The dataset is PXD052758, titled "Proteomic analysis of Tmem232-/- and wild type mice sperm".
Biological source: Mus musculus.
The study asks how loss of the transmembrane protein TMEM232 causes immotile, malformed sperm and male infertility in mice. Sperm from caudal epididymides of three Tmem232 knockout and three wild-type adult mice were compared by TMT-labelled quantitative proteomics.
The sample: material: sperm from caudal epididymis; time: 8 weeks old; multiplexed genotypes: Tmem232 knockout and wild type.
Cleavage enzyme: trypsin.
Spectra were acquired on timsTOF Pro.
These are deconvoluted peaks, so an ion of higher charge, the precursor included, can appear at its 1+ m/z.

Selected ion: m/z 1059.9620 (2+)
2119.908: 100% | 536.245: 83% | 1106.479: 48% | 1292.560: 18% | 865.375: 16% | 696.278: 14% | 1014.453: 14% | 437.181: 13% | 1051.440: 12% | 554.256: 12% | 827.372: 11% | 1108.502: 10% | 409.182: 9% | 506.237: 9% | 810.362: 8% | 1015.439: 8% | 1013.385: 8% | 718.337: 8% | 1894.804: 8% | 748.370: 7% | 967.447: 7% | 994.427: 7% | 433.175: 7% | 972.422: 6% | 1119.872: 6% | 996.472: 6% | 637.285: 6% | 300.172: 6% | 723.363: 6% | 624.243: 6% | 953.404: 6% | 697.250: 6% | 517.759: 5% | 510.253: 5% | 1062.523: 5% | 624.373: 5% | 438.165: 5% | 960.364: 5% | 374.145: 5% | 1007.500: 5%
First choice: EPNNVC(+57.02)LGEPGSPMMC(+57.02)QAK (confidence 90%)
Formula: C85H139N25O30S4 | Calculated monoisotopic mass: 2117.9003 Da | Share of listed intensity explained: 48% | Bonds covered: 6 of 18 | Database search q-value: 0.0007 | Taxon: Mus musculus | Neutral mass: 2117.909 Da | Residues whose order the peaks leave open: E1-V5, C6-L7, G8-E9, P10-S12, P13-M14, C16-K19
Assignments: y4 = 506.24; y5 = 637.29; y7 = 865.38; y10 = 1106.48; y12 = 1292.56; b5 = 554.26; b7 = 827.37; b4-H2O = 437.18; b4-NH3 = 438.17; b5-H2O = 536.25; b6-H2O = 696.28; b6-NH3 = 697.25; parent-NH3 2+ = 1051.44